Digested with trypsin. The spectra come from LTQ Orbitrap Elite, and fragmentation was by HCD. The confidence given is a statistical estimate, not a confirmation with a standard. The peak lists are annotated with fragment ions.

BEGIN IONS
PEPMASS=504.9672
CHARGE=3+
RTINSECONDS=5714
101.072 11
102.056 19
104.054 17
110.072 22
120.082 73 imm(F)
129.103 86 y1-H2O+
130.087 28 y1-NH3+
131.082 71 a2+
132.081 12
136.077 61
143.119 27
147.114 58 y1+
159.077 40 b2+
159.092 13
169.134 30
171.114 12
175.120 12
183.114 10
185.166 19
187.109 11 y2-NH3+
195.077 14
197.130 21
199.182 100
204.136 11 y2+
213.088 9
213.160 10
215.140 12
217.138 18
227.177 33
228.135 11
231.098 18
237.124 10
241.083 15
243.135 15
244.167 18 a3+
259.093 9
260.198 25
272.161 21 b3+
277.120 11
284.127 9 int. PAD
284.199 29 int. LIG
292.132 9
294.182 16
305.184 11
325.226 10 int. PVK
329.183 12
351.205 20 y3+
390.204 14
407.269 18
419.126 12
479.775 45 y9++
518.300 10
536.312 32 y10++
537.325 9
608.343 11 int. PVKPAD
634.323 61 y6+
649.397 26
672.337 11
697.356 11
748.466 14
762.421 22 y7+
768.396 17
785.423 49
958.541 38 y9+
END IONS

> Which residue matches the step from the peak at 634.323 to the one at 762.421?
Gap 128.098: lysine (K), residue mass 128.095.

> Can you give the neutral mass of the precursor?
Take the m/z, subtract 1.00728, multiply what remains by 3, and you get 1511.880 Da.

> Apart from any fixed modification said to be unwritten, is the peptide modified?
No modification to report.

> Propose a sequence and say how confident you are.
SALIGIPVKPADFGK (99%)